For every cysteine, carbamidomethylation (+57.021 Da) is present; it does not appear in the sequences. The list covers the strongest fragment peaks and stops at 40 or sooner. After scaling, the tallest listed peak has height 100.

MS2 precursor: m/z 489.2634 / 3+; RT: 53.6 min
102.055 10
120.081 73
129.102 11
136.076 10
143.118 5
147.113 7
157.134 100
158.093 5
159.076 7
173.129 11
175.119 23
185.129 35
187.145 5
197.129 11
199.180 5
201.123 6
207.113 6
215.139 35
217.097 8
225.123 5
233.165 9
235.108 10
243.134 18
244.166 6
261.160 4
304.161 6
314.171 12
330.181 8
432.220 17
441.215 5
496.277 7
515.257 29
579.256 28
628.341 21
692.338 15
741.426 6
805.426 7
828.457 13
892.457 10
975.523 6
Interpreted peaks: 102.06 = imm. E, 120.08 = imm. F, 157.13 = a2, 158.09 = y1-NH3, 173.13 = internal SL-CO, 175.12 = y1, 185.13 = b2, 201.12 = internal SL, 207.11 = internal FS-CO, 215.14 = internal IE-CO, 217.10 = internal FS-H2O, 225.12 = internal IE-H2O, 233.17 = internal LF-CO, 235.11 = internal FS, 243.13 = internal IE, 261.16 = internal LF, 304.16 = y2, 314.17 = b3, 432.22 = y3, 515.26 = y4-CH4SO, 579.26 = y4, 628.34 = y5-CH4SO, 692.34 = y5, 741.43 = y6-CH4SO, 805.43 = y6, 828.46 = y7-CH4SO, 892.46 = y7, 975.52 = y8-CH4SO
Peptide: AIELFSLLM(ox)QER
Match probability: 99%
Mods: oxidation on M9
Formula: C65H108N16O20S
Theoretical neutral mass: 1464.7647 Da
Explained intensity: 86%
Protein match: Ribonucleoside-diphosphate reductase (nrdA, B6EN43)
Residues: 395-406
Protein's organism: Aliivibrio salmonicida

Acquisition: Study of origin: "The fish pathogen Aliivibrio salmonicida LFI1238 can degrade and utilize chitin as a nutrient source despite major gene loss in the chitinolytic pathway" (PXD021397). The sample material stems from Aliivibrio salmonicida LFI1238. Cleavage enzyme: trypsin. Which instrument and fragmentation? Q Exactive and HCD.